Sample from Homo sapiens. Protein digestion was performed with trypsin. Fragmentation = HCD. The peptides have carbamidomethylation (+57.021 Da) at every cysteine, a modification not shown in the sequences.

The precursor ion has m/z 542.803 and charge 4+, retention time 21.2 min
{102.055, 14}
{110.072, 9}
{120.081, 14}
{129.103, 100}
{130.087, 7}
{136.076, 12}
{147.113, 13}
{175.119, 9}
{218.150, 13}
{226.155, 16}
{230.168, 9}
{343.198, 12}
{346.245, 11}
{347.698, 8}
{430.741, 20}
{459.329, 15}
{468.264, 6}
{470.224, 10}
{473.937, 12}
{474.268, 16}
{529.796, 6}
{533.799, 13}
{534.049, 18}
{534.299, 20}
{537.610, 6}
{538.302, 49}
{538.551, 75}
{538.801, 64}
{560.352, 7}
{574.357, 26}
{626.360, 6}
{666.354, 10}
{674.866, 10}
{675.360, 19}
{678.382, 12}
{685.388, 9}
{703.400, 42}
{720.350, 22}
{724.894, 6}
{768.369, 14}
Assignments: y1+ +K = 147.113, y2+ +A = 218.150, y3+ +K = 346.245, y4+ +I = 459.329, y4++ = 230.168, y5+ +D = 574.357, y6+ +E = 703.400, y13++ = 678.382, y1-H2O+ = 129.103, y1-NH3+ = 130.087, y6-H2O+ = 685.388, y6-H2O++ = 343.198, b4-NH3+ = 470.224, b6-H2O++ = 347.698, b13-H2O++ = 674.866, b13-NH3++ = 675.360, b14-NH3++ = 724.894, parent-H2O++++ = 538.302, parent-NH3++++ = 538.551, internal-PK = 226.155, imm. E = 102.055, parent-NH3++++ 13C = 538.801
Hits:
1. QEKTPKTPKGPSSVEDIKAK, probability 0.90
Mods: none | Calculated mass: 2167.1848 Da | Bond coverage: 7 of 19 | Source protein: Nucleophosmin (NPM1, P06748) | Neutral mass: 2167.183 Da | Residues whose order the peaks leave open: Q1-T7, P8-V14